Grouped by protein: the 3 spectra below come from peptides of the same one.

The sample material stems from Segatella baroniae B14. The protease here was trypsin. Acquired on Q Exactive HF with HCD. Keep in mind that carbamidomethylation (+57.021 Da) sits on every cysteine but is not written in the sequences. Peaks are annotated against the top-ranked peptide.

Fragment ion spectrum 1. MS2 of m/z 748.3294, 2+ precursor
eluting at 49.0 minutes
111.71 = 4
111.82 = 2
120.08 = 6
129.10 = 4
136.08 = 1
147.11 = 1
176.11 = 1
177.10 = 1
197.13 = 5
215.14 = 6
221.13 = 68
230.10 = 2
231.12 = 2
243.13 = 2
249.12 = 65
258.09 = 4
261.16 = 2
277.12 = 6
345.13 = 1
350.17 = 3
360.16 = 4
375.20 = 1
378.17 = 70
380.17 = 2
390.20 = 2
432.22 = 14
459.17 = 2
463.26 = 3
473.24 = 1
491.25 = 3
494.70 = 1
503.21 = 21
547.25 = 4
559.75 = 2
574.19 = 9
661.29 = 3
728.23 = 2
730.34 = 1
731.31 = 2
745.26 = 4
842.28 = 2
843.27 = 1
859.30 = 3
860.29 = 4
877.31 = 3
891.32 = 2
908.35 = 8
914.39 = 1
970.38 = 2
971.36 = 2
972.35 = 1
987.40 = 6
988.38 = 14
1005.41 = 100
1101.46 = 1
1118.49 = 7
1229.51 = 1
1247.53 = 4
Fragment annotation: {"y1": 147.11, "y2": 261.16, "y3": 375.20, "y4": 432.22, "y5": 547.25, "y6": 661.29, "y8": 908.35, "y9": 1005.41, "y9 2+": 503.21, "y10": 1118.49, "y10 2+": 559.75, "y11": 1247.53, "b2": 249.12, "b3": 378.17, "b4": 491.25, "y1-H2O": 129.10, "y8-NH3": 891.32, "y9-H2O": 987.40, "y9-NH3": 988.38, "y9-NH3 2+": 494.70, "y10-NH3": 1101.46, "y11-H2O": 1229.51, "b2-H2O": 231.12, "b3-H2O": 360.16, "b4-H2O": 473.24, "a2": 221.13, "a3": 350.17, "a4": 463.26, "internal EI-CO": 215.14, "internal PC-CO": 230.10, "internal EI": 243.13, "internal PC": 258.09, "internal FE": 277.12, "internal PCS": 345.13, "internal FEI": 390.20, "internal PCSN": 459.17, "internal PCSND": 574.19, "imm. F": 120.08}
Putative IDs:
1) TFEIPCSNDGNNK, probability 99%

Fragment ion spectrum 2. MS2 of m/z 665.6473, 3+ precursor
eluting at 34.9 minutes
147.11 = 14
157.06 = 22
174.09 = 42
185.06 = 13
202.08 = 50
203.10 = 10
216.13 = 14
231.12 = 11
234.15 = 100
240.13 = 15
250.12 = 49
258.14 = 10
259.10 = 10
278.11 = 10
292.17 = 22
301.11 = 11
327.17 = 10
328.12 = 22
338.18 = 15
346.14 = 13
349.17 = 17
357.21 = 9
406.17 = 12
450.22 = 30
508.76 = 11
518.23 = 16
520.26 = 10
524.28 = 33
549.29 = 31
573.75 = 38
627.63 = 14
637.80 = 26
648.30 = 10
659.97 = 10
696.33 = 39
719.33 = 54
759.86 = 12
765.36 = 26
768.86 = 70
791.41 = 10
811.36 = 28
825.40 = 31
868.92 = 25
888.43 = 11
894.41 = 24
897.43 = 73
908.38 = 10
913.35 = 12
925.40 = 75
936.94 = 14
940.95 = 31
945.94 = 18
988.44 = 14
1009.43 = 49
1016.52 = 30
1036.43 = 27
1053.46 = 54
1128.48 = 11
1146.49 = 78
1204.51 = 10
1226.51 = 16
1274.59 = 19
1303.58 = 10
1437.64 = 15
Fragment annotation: {"y1": 147.11, "y2": 234.15, "y3": 349.17, "y4": 450.22, "y5": 549.29, "y7": 765.36, "y8": 894.41, "y9": 1009.43, "y10": 1146.49, "y10 2+": 573.75, "y11": 1274.59, "y11 2+": 637.80, "y12": 1437.64, "y12 2+": 719.33, "y13 2+": 768.86, "y14 2+": 825.40, "y15 2+": 868.92, "y16 2+": 897.43, "y17 2+": 940.95, "y17 3+": 627.63, "b2": 202.08, "b3": 259.10, "b4": 346.14, "y2-H2O": 216.13, "y10-H2O": 1128.48, "y13-H2O 2+": 759.86, "y16-H2O 2+": 888.43, "b2-NH3": 185.06, "b4-H2O": 328.12, "a2": 174.09, "p-NH3 3+": 659.97, "internal GSI-H2O": 240.13, "internal GSI": 258.14, "internal YK": 292.17, "internal GSIV": 357.21}
Putative IDs:
1) NSGSIVYKHDETDVTDSK, probability 99%
Likely also present: NYQNDGDSVYR [z=2] - b2 278.11, y2 338.18, b3 406.17, y4 524.28, y6 696.33, y7 811.36, y8 925.40, y9 1053.46

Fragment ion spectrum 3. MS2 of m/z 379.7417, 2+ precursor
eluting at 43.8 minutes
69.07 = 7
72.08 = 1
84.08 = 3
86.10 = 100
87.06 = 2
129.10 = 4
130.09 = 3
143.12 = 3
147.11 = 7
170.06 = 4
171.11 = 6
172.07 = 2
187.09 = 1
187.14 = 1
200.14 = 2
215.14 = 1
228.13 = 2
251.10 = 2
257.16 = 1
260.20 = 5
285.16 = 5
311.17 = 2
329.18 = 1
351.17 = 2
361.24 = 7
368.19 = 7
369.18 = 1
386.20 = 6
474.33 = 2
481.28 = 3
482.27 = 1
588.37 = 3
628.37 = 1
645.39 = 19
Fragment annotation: {"y1": 147.11, "y2": 260.20, "y3": 361.24, "y4": 474.33, "y5": 588.37, "y6": 645.39, "b2": 171.11, "b3": 285.16, "y1-H2O": 129.10, "y1-NH3": 130.09, "y6-NH3": 628.37, "b5-H2O": 481.28, "a2": 143.12, "a3": 257.16, "internal GN": 172.07, "internal IT-CO": 187.14, "internal NI-CO": 200.14, "internal IT": 215.14, "internal NI": 228.13, "internal NIT-H2O": 311.17, "internal NIT": 329.18, "internal GNIT": 386.20, "imm. K-NH3": 84.08, "imm. L/I": 86.10, "imm. N": 87.06}
Putative IDs:
1) IGNITIK, probability 99%

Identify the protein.
Uncharacterized protein (PBR_2752, D8DZ39).

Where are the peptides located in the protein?
TFEIPCSNDGNNK (177-189), IGNITIK (524-530), NSGSIVYKHDETDVTDSK (577-594).

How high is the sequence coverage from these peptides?
They account for 38 of the protein's 1028 residues (4%).